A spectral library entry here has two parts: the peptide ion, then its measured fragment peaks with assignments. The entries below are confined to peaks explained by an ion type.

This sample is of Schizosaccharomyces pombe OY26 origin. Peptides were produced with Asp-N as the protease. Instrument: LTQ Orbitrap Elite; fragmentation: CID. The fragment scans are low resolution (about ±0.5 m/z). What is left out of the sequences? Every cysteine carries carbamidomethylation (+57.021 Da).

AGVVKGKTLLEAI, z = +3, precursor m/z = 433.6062
132.0 | 4 "y1" / 203.1 | 3 "y2" / 320.9 | 10 "b7++" / 327.1 | 2 "b4" / 390.0 | 7 "b12+++" /
484.5 | 3 "b10++" / 536.3 | 5 "y10++" / 539.9 | 3 "b11-H2O++" / 549.0 | 16 "b11++" / 575.5 | 11 "b12-H2O++" /
584.5 | 100 "b12++" / 585.9 | 8 "y11++" / 614.9 | 5 "y12++"
Estimated confidence: almost certain, 99%

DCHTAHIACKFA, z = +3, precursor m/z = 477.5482
237.1 | 16 "y2" / 276.0 | 10 "b2" / 355.4 | 17 "y6++" / 361.8 | 67 "b6++" / 365.3 | 10 "y3" /
395.1 | 14 "b3-H2O" / 418.6 | 30 "b7++" / 424.0 | 25 "y7++" / 439.4 | 100 "y11+++" / 448.1 | 58 "b11+++" /
507.3 | 19 "y4-H2O" / 525.2 | 41 "y4" / 526.3 | 9 "y4 isotope" / 534.1 | 34 "b9++" / 578.4 | 83 "y10++" /
596.3 | 56 "y5" / 597.9 | 50 "b10++" / 709.3 | 20 "y6" / 722.3 | 36 "b6" / 723.2 | 11 "b6 isotope"
Estimated confidence: almost certain, 99%